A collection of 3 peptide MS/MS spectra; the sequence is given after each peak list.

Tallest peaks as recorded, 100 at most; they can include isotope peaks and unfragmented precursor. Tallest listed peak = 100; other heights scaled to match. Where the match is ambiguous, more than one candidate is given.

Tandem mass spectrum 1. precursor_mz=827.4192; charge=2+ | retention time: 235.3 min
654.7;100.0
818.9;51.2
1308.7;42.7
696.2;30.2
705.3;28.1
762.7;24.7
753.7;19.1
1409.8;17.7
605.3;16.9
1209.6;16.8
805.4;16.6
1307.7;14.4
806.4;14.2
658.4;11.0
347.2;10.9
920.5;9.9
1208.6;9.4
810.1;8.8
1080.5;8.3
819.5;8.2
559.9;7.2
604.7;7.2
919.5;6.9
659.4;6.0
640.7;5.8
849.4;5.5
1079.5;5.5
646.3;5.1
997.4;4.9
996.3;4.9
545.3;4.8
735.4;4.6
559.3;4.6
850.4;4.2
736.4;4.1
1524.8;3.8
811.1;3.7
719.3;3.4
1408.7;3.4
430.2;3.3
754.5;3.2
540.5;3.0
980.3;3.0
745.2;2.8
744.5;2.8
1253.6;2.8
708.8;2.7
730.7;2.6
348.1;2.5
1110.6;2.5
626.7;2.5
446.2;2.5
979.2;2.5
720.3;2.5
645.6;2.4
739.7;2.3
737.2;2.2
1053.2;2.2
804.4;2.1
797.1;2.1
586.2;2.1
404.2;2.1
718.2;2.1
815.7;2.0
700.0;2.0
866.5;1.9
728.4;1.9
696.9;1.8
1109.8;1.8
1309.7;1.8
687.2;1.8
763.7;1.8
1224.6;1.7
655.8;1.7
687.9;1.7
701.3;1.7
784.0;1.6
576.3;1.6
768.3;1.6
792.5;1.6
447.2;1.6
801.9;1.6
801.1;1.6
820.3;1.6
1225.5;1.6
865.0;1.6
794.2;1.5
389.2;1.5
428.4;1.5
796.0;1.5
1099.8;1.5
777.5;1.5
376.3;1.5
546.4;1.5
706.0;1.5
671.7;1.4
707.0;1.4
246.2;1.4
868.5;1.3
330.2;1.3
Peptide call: (tmt)-SLDLFNC(cam)EVTNL - secure
Chemical formula: C69[13C]4H117N16[15N]O24S; Precursor neutral mass: 1652.824 Da
What each peak is: y3 347.2, b2 430.2, y4 446.2, b3 545.3, b3 13C 546.4, b4 658.4, b4 13C 659.4, y6-17 718.2, y6 735.4, b5 805.4, prec-18^2 818.9, y7 849.4, b6 919.5, y8 996.3, b7 1079.5, b8 1208.6, b9 1307.7, b10 1408.7

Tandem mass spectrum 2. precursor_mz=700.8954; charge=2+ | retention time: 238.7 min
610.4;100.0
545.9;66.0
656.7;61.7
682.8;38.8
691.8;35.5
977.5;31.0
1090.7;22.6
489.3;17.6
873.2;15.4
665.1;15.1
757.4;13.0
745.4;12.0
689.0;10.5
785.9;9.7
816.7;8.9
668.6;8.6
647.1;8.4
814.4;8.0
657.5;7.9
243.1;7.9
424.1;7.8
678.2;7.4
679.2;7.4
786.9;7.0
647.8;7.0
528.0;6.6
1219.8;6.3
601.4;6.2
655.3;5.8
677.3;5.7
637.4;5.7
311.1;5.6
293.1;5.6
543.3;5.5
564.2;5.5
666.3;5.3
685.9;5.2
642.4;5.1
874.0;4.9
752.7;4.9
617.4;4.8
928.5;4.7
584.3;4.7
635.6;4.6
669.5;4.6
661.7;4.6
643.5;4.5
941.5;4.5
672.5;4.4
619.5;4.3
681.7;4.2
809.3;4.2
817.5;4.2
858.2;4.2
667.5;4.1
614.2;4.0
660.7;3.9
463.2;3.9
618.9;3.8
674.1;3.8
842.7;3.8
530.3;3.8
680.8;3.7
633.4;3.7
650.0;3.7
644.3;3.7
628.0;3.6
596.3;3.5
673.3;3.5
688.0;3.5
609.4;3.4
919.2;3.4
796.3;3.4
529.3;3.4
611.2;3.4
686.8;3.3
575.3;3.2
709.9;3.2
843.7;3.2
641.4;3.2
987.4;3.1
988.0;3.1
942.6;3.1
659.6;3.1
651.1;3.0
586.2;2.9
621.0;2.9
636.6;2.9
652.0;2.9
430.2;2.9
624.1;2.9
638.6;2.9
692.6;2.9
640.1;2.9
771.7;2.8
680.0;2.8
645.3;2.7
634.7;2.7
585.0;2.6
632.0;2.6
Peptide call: (tmt)-SILLTGYLEY - secure
Chemical formula: C64[13C]4H106N11[15N]O19; Precursor neutral mass: 1399.776 Da
What each peak is: y2-18 293.1, y2 311.1, y3 424.1, b2 430.2, b3 543.3, prec-18^2 691.8, y6 745.4, b5 757.4, b6 814.4, b7 977.5, b8 1090.7, b9 1219.8

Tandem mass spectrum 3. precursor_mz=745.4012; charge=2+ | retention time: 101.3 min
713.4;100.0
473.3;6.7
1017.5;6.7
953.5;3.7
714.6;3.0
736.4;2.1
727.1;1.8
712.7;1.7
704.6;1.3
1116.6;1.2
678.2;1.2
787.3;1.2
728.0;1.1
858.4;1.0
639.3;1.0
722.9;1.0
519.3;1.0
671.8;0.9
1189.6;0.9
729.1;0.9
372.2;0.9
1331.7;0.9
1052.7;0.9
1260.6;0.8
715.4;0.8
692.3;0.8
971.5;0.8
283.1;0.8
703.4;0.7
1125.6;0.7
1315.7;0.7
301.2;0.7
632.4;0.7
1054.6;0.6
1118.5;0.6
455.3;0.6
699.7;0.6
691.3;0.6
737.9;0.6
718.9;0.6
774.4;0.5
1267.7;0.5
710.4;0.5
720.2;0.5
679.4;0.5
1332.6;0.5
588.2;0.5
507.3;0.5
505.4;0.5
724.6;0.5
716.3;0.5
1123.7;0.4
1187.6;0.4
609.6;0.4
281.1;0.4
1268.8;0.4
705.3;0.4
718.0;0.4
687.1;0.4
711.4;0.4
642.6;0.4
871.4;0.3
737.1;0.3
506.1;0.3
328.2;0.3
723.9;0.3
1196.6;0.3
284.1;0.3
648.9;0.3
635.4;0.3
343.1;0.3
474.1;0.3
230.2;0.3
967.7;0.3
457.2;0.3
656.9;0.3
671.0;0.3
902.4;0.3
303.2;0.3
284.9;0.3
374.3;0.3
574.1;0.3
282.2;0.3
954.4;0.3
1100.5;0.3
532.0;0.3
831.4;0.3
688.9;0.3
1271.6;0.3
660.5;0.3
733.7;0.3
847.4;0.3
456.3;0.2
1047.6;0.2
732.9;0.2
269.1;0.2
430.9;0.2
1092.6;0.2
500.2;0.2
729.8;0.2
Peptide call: (tmt)-AAM(ox)LAAQDVAQR - probable
Chemical formula: C59[13C]4H109N18[15N]O20S; Precursor neutral mass: 1488.788 Da
What each peak is: y4 473.3, y4 13C 474.1, prec-18^2 736.4, y9-18 953.5, y9-18 13C 954.4, b8 1017.5

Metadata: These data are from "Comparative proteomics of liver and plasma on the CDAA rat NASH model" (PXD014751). This one is from Rattus norvegicus. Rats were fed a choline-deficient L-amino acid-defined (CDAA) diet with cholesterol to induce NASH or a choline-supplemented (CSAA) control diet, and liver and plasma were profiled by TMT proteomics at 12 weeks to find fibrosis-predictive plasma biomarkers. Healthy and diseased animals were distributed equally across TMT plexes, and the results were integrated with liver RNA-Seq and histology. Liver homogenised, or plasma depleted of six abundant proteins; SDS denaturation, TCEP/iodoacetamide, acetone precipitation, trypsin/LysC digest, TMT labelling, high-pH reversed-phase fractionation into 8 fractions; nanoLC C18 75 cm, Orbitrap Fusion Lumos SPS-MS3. Protein digestion was performed with trypsin. Tandem mass spectra were obtained on Orbitrap Fusion Lumos by means of CID fragmentation. Fragments were measured at unit resolution, so match them within 0.5 m/z.